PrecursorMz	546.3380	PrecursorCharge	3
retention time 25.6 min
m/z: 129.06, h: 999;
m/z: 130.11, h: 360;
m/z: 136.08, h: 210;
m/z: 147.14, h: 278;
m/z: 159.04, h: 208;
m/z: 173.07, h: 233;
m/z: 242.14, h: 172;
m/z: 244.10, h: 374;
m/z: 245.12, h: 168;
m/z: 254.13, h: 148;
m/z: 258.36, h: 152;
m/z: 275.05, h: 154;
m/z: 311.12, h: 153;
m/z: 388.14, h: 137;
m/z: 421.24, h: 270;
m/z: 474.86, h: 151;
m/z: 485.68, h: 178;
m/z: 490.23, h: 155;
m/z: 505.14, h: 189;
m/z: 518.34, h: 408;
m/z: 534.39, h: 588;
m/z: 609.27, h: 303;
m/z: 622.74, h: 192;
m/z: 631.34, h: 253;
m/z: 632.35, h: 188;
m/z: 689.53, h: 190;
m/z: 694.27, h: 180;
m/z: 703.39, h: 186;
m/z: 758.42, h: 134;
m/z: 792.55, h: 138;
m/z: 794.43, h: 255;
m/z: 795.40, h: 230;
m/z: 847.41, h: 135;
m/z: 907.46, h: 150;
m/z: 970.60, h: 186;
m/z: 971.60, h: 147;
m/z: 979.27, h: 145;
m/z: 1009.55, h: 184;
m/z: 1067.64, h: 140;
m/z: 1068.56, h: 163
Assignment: LKQSLPPGLSVKELK
Confidence: 90%
Chemical formula: C75H133N19O21; Calculated mass: 1635.9923 Da; Error: -0.1 ppm; Cleavages seen: 5 of 14; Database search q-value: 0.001; Species: Xenopus laevis
Peak labels: 147.14 = y1 | 703.39 = y6 | 970.60 = y9 | 485.68 = y9²⁺ | 1067.64 = y10 | 534.39 = y10²⁺ | 242.14 = b2 | 129.06 = y1-H2O | 689.53 = b13²⁺ or y13-H2O²⁺ | 971.60 = y9+i

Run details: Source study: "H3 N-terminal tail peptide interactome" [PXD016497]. The sample material stems from Xenopus laevis. The study asks why the histone variant H3.3, and in particular its serine 31, is required for Xenopus gastrulation. Biotinylated H3.3 N-terminal tail peptides (wild type, S31A, phospho-mimic S31D) were used as baits in pull-downs from interphase or mitotic Xenopus egg extracts to identify proteins attracted or repelled by the S31 change. Conditions of this sample: material: egg extract; extract: biotinylated H3.3 N-terminal tail peptide pull-down, streptavidin beads. Enzyme used for proteolysis: trypsin. Mass spectrometer Orbitrap Fusion, fragmentation HCD. Fragments were measured at unit resolution, so match them within 0.5 m/z.